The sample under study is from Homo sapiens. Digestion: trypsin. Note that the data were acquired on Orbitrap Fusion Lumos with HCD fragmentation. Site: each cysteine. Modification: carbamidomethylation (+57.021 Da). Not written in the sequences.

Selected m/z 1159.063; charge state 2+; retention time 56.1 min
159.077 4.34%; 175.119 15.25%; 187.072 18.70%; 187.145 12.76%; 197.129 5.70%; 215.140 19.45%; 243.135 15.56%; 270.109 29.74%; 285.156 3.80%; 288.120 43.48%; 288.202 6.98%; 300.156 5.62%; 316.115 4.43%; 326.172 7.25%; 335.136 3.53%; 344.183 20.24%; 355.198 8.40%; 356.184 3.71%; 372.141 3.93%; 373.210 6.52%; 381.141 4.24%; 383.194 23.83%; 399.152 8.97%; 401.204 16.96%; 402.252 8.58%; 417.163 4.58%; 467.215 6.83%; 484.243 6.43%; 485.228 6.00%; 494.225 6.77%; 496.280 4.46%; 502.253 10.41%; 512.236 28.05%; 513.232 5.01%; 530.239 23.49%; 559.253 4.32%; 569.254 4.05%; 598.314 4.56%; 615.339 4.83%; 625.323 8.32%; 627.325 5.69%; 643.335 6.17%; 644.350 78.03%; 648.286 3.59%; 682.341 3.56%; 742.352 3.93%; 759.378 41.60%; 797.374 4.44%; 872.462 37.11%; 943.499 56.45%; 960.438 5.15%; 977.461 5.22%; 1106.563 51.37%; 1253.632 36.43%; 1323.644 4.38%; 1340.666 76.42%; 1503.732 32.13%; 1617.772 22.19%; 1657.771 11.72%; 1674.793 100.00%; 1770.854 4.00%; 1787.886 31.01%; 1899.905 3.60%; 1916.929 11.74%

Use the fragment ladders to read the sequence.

For the precursor at m/z 1159.063 in charge state 2+, the neutral mass is 2316.111 Da.

The y ladder begins at 19.018 (water plus a proton) and is read from the C-terminus:
y1 175.119: +156.101 = R
y2 288.202: +113.083 = L/I
y 644.350: +356.148 = an unassigned stretch
y 759.378: +115.028 = D
y 872.462: +113.084 = L/I
y 943.499: +71.037 = A
y 1106.563: +163.064 = Y
y 1253.632: +147.069 = F
y 1340.666: +87.034 = S
y 1503.732: +163.066 = Y
y 1617.772: +114.040 = N
y 1674.793: +57.021 = G
y 1787.886: +113.093 = L/I
y 1916.929: +129.043 = E
Subtract the last y ion from the whole peptide (MH+): 400.19 = an unassigned stretch

b series | from N-terminus | start H+ (1.007):
b 187.072: +186.065 = a gap that could be W, or A + D, or E + G
b 288.120: +101.048 = T
b 401.204: +113.084 = L/I
b 643.335: +242.131 = a gap that could be E + L/I, or K + N
b 977.461: +334.126 = an unassigned stretch

Combined: <gap 186.065>TLELGNYSFYALD<gap 356.148>LR. These steps give only the mass of each gap. Any L could be I.

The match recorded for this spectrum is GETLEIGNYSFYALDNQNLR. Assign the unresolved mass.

- GE: calculated 186.064, observed 186.065
- NQN: calculated 356.144, observed 356.148
Calculated mass 2316.102 Da; observed 2316.111 Da.

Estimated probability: 99%
Fragment assignments: 1674.793 -> y14, 644.350 -> y5, 1340.666 -> y11, 943.499 -> y8, 1106.563 -> y9, 288.120 -> b3, 759.378 -> y6, 872.462 -> y7, 1253.632 -> y10, 1503.732 -> y12, 1787.886 -> y15, 270.109 -> b3-H2O, 512.236 -> b5-H2O, 383.194 -> b4-H2O, 1617.772 -> y13, 344.183 -> internal ETL, 215.140 -> internal TL, 187.072 -> b2, 401.204 -> b4, 243.135 -> internal LE, 175.119 -> y1, 187.145 -> internal TL-CO, 1916.929 -> y16, 1657.771 -> y14-NH3, 625.323 -> b6-H2O, 326.172 -> internal ETL-H2O, 288.202 -> y2, 373.210 -> a4, 643.335 -> b6, 197.129 -> internal TL-H2O, 627.325 -> y10++, 300.156 -> internal EIG, 977.461 -> b9, 960.438 -> b9-NH3, 615.339 -> a6, 797.374 -> b8-NH3, 1323.644 -> y11-NH3, 159.077 -> a2, 1770.854 -> y15-NH3, 742.352 -> y6-NH3, 285.156 -> internal IGN, 1899.905 -> y16-NH3, 682.341 -> b7-H2O, 335.136 -> internal GNY